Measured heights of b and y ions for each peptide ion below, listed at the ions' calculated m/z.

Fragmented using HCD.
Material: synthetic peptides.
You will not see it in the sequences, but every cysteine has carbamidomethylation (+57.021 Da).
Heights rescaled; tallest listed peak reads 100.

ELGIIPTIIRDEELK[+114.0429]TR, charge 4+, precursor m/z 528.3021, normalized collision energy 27
243.1339=4.0 (b2)
276.1666=3.0 (y2)
300.1554=2.0 (b3)
413.2395=5.0 (b4)
518.3045=4.0 (y3)
526.3235=3.0 (b5)
528.9617=100.0 (y12^3)
566.6563=25.0 (y13^3)
631.3886=2.0 (y4)
637.3466=12.0 (y9^2)
693.8886=17.0 (y10^2)
744.4125=23.0 (y11^2)
792.9388=54.0 (y12^2)
849.4809=4.0 (y13^2)

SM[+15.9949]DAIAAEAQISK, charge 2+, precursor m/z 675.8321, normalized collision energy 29
147.1128=6.0 (y1)
234.1448=13.0 (y2)
235.0747=27.0 (b2)
347.2289=9.0 (y3)
350.1017=44.0 (b3)
421.1388=65.0 (b4)
475.2875=7.0 (y4)
534.2228=13.0 (b5)
546.3246=14.0 (y5)
605.2599=5.0 (b6)
632.3161=2.0 (y12^2)
675.3672=46.0 (y6)
746.4043=36.0 (y7)
805.3397=2.0 (b8)
817.4414=100.0 (y8)
876.3768=1.0 (b9)
930.5255=40.0 (y9)
1001.5626=14.0 (y10)
1116.5895=35.0 (y11)

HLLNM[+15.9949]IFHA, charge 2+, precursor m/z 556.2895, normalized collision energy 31
227.1139=88.0 (y2)
251.1503=100.0 (b2)
313.1600=14.0 (b5^2)
364.2343=11.0 (b3)
374.1823=24.0 (y3)
478.2773=5.0 (b4)
511.7657=13.0 (b8^2)
625.3126=18.0 (b5)
738.3967=28.0 (b6)
748.3447=19.0 (y6)
861.4287=57.0 (y7)
885.4651=39.0 (b7)
974.5128=27.0 (y8)

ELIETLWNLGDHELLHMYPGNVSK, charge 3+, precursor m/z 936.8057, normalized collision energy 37
147.1128=7.0 (y1)
234.1448=21.0 (y2)
243.1339=96.0 (b2)
333.2133=9.0 (y3)
356.2180=14.0 (b3)
447.2562=6.0 (y4)
485.2606=5.0 (b4)
504.2776=8.0 (y5)
516.7502=2.0 (y9^2)
586.3083=4.0 (b5)
601.3304=100.0 (y6)
762.8850=5.0 (y13^2)
764.3937=26.0 (y7)
820.3985=1.0 (y14^2)
848.9092=3.0 (y15^2)
895.4342=12.0 (y8)
905.4512=5.0 (y16^2)
962.4727=6.0 (y17^2)
1032.4932=17.0 (y9)
1055.5123=5.0 (y18^2)
1145.5771=7.0 (y10)
1258.6613=4.0 (y11)
1283.6416=1.0 (y22^2)
1387.7039=3.0 (y12)
1421.7059=2.0 (b12)
1524.7628=4.0 (y13)
1696.8112=4.0 (y15)

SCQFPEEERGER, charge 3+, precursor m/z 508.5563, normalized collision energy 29
175.1190=6.0 (y1)
248.0699=19.0 (b2)
323.6670=5.0 (y5^2)
376.1285=7.0 (b3)
388.1883=5.0 (y6^2)
452.7096=3.0 (y7^2)
501.2360=77.0 (y8^2)
517.2841=1.0 (y4)
523.1970=2.0 (b4)
574.7702=79.0 (y9^2)
638.7994=100.0 (y10^2)
718.8148=5.0 (y11^2)
1001.4647=2.0 (y8)

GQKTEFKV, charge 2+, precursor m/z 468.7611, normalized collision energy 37
118.0863=38.1 (y1)
186.0873=74.2 (b2)
246.1812=100.0 (y2)
314.1823=14.4 (b3)
376.2211=8.2 (y6^2)
393.2496=45.4 (y3)
415.2299=22.7 (b4)
522.2922=11.3 (y4)
544.2725=28.9 (b5)
623.3399=41.2 (y5)
691.3409=22.7 (b6)
751.4349=47.4 (y6)